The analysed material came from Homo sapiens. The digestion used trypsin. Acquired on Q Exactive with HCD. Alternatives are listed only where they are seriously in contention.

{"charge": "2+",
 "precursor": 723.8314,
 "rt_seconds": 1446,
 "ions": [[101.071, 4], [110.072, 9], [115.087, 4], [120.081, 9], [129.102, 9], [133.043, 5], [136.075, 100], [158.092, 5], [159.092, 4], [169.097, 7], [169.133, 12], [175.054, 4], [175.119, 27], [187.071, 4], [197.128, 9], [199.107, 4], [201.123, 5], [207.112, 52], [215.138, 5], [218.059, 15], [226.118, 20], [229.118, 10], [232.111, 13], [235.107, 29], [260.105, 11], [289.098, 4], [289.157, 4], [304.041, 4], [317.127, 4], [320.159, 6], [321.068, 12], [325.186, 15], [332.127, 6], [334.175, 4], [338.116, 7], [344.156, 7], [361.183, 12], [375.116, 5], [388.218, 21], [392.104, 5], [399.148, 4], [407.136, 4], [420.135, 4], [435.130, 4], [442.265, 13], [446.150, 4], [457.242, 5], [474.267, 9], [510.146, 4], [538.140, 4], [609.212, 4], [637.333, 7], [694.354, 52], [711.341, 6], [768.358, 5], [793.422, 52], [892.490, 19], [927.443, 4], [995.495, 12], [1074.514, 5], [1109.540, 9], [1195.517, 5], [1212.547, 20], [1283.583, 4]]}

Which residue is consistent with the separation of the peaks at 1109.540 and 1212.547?
Gap 103.007: cysteine (C), residue mass 103.009.

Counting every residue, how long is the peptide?
Peptide length = 13 residues.

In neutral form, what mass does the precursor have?
Mass (neutral) 1445.648 Da, computed as (m/z − 1.00728) × 2.

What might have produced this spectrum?
  YACNCVVGYIGER, probability 99%

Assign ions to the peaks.
Imm-Y (136.075), y1-NH3 (158.092), internal AC (175.054), y1 (175.119), internal GE (187.071), a2 (207.112), internal CN (218.059), b2 (235.107), internal ACN (289.098), internal NCV (317.127), internal VGY (320.159), internal CNC (321.068), internal GYI (334.175), b3 (338.116), y3-NH3 (344.156), y3 (361.183), internal ACNC (392.104), internal CNCV (420.135), b4-NH3 (435.130), y4-NH3 (457.242), y4 (474.267), b5-NH3 (538.140), y5 (637.333), y6 (694.354), y7 (793.422), y8 (892.490), y9 (995.495), y10 (1109.540), y11-NH3 (1195.517), y11 (1212.547), y12 (1283.583)

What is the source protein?
Pro-epidermal growth factor (EGF, P01133), residues 999 to 1011.